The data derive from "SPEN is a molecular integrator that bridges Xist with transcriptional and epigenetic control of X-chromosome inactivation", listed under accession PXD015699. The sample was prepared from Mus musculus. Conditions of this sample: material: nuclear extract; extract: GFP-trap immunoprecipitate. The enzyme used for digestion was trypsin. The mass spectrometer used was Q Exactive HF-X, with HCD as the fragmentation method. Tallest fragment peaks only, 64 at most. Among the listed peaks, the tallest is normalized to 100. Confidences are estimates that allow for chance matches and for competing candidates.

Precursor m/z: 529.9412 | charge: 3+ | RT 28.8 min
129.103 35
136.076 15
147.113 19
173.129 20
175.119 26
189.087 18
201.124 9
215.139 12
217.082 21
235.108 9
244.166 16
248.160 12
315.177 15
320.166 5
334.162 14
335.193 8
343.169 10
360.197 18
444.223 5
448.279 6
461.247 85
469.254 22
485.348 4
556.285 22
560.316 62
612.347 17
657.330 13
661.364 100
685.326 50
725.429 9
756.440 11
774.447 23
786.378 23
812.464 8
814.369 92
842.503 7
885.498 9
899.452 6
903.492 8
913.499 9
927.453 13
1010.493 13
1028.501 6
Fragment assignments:
* 175.119 = y1
* 360.197 = y3
* 461.247 = y4
* 560.316 = y5
* 661.364 = y6
* 774.447 = y7
* 903.492 = y8
* 315.177 = b3
* 469.254 = b5
* 556.285 = b6
* 685.326 = b7
* 343.169 = b7²⁺
* 814.369 = b8
* 927.453 = b9
* 1028.501 = b10
* 444.223 = y4-NH3
* 756.440 = y7-H2O
* 334.162 = b7-H2O²⁺
* 1010.493 = b10-H2O
* 657.330 = a7
* 786.378 = a8
* 173.129 = internal TV-CO
* 189.087 = internal SE-CO
* 201.124 = internal TV
* 215.139 = internal LT
* 217.082 = internal SE
Likeliest peptide: RASPGSEELTVTNAR
Chance of being right: 99%
Alternative assignments: n/a
PTMs: none | Elemental formula: C64H110N22O25 | Monoisotopic mass: 1586.8012 Da | Precursor error: +0.3 ppm | Intensity explained: 78% | Bond coverage: 10 of 14 | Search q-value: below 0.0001 | Stretches of unproven order: R1-S3, P4-G5, N13-A14
Likely co-fragmented peptide: RINVELSTK (2+), giving y1 147.113, y2 248.160, y3 335.193, y4 448.279, b5 612.347, b6 725.429, b7 812.464